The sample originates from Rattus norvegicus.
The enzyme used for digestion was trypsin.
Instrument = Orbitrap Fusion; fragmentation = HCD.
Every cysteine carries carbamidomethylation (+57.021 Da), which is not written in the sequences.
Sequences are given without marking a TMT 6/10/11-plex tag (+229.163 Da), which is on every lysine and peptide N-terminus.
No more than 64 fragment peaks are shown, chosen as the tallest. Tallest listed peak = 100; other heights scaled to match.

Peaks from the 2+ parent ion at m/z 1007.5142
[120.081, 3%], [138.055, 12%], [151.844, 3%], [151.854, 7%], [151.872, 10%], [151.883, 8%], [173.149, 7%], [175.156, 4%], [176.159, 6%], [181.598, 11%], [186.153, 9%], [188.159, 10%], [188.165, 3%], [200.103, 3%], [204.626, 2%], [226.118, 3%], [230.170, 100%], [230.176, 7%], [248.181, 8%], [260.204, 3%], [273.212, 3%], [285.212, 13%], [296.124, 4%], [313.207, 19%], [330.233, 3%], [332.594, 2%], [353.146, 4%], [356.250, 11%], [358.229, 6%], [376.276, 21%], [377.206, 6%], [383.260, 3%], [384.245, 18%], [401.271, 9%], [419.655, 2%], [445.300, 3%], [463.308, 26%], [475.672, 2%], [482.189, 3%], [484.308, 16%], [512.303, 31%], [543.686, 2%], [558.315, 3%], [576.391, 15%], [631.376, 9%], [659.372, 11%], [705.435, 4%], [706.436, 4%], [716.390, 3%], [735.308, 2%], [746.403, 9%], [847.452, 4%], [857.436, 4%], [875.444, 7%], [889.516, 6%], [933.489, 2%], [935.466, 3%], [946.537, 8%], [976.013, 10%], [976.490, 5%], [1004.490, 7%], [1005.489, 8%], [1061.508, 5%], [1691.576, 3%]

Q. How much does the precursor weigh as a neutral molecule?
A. By the relation M = (m/z − 1.00728) × 2, M is 2013.014 Da.

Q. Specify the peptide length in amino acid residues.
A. The peptide has 14 residues.

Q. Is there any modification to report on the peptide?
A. Yes (oxidation on M1).

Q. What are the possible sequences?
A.
#1 M[+15.9949]AQFSEEGPSELSK - high, 99%

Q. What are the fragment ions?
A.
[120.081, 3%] [Imm-F], [138.055, 12%] [unknown], [151.844, 3%] [unknown], [151.854, 7%] [unknown], [151.872, 10%] [unknown], [151.883, 8%] [unknown], [173.149, 7%] [unknown], [175.156, 4%] [unknown], [176.159, 6%] [unknown], [181.598, 11%] [unknown], [186.153, 9%] [unknown], [188.159, 10%] [unknown], [188.165, 3%] [unknown], [200.103, 3%] [unknown], [204.626, 2%] [unknown], [226.118, 3%] [unknown], [230.170, 100%] [tag ion], [230.176, 7%] [unknown], [248.181, 8%] [unknown], [260.204, 3%] [unknown], [273.212, 3%] [unknown], [285.212, 13%] [unknown], [296.124, 4%] [unknown], [313.207, 19%] [unknown], [330.233, 3%] [unknown], [332.594, 2%] [unknown], [353.146, 4%] [unknown], [356.250, 11%] [unknown], [358.229, 6%] [unknown], [376.276, 21%] [y1], [377.206, 6%] [b1], [383.260, 3%] [unknown], [384.245, 18%] [b2-CH4SO], [401.271, 9%] [unknown], [419.655, 2%] [unknown], [445.300, 3%] [y2-H2O], [463.308, 26%] [y2], [475.672, 2%] [unknown], [482.189, 3%] [unknown], [484.308, 16%] [unknown], [512.303, 31%] [b3-CH4SO], [543.686, 2%] [unknown], [558.315, 3%] [unknown], [576.391, 15%] [y3], [631.376, 9%] [unknown], [659.372, 11%] [b4-CH4SO], [705.435, 4%] [y4], [706.436, 4%] [unknown], [716.390, 3%] [unknown], [735.308, 2%] [unknown], [746.403, 9%] [b5-CH4SO], [847.452, 4%] [unknown], [857.436, 4%] [unknown], [875.444, 7%] [b6-CH4SO], [889.516, 6%] [y6], [933.489, 2%] [unknown], [935.466, 3%] [unknown], [946.537, 8%] [y7], [976.013, 10%] [unknown], [976.490, 5%] [unknown], [1004.490, 7%] [b7-CH4SO], [1005.489, 8%] [b7-CH4SO iso1], [1061.508, 5%] [b8-CH4SO], [1691.576, 3%] [unknown]